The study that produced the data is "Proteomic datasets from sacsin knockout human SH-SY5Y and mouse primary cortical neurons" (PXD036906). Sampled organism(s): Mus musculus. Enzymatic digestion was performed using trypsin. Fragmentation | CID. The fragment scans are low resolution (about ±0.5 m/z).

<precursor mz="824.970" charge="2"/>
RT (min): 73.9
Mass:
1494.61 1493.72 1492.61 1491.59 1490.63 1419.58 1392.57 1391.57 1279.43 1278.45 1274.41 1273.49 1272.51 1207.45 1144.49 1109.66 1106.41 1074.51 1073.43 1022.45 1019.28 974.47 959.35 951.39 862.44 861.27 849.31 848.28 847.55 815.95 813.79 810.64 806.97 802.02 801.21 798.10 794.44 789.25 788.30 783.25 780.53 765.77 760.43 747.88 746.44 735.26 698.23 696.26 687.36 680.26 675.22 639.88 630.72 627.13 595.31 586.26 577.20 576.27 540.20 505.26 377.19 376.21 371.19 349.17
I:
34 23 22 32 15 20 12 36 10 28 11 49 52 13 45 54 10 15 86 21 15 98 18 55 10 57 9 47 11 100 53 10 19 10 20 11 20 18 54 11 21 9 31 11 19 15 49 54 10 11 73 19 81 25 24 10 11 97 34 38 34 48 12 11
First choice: [+229.1629]-FYSAYLVAEK[+229.1629]
Confidence: 99%
Molecular formula: C74[13C]8H123N13[15N]2O20
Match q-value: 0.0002
Neutral mass: 1647.925 Da
Termini: one end was not made by the enzyme
Order not shown by the fragments: none
Annotated peaks: 349.17: a1 | 376.21: y1 | 505.26: y2 | 540.20: b2 | 576.27: y3 | 577.20: y3 13C | 627.13: b3 | 675.22: y4 | 680.26: b4-H2O | 698.23: b4 | 788.30: y5 | 789.25: y5 13C | 815.95: precursor-H2O++ | 861.27: b5 | 862.44: b5 13C | 951.39: y6 | 974.47: b6 | 1022.45: y7 | 1073.43: b7 | 1074.51: b7 13C | 1109.66: y8 | 1144.49: b8 | 1272.51: y9